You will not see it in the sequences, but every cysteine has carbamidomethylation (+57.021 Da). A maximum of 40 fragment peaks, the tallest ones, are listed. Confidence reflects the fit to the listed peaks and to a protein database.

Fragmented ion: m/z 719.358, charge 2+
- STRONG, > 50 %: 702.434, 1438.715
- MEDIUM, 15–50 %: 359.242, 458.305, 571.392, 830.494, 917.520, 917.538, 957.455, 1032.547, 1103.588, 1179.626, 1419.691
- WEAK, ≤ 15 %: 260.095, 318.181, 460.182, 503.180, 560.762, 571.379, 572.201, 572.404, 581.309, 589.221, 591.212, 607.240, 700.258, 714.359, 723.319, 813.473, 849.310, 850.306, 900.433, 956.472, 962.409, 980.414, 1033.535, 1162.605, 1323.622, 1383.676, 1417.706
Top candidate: EEFDSQMLVLAR 0.99
Modified residues: none | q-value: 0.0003 | Measured neutral mass: 1436.701 Da
Fragment matches: {"y3+": 359.242, "y4+": 458.305, "b4-H2O+": 503.180, "y5+": 571.392, "y10-H2O++": 581.309, "y6+": 702.434, "y7-NH3+": 813.473, "y7+": 830.494, "b7-H2O+": 849.310, "b7-NH3+": 850.306, "y8+": 917.520, "b8-H2O+": 962.409, "b8+": 980.414, "y9+": 1032.547, "y10-NH3+": 1162.605, "y10+": 1179.626}

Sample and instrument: The proteins had been digested by trypsin. Analysis was carried out on timsTOF HT.